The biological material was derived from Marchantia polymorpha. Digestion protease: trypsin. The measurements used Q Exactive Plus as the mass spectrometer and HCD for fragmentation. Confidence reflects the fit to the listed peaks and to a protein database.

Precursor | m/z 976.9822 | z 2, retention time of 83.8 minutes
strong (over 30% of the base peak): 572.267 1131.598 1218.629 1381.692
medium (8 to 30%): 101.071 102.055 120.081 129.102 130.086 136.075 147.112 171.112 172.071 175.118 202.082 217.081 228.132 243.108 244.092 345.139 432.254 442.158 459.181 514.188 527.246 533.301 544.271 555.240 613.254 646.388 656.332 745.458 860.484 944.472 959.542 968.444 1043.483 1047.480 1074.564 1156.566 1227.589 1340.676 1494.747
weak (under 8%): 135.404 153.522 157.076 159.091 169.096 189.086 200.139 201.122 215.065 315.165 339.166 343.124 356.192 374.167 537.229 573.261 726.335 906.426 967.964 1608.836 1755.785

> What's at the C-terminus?
R, arginine.

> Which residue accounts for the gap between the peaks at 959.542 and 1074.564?
The difference is 115.022, which corresponds to aspartate (D), residue mass 115.027.

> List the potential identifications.
* SEQNLYSGDVDVLTSGLR 0.99

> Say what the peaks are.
{"imm(Q)": 101.071, "imm(E)": 102.055, "imm(Y)": 136.075, "internal GL": 171.112, "y1+": 175.118, "a2+": 189.086, "internal NL-CO": 200.139, "b2+": 217.081, "internal NL": 228.132, "internal QN": 243.108, "b3+": 345.139, "internal QNL": 356.192, "y4+": 432.254, "b4-NH3+": 442.158, "b4+": 459.181, "y5+": 533.301, "a5+": 544.271, "b5-NH3+": 555.240, "b5+": 572.267, "y6+": 646.388, "y7+": 745.458, "y8+": 860.484, "y9+": 959.542, "parent-H2O++": 967.964, "y10+": 1074.564, "y11+": 1131.598, "y12+": 1218.629, "y13+": 1381.692, "y15+": 1608.836}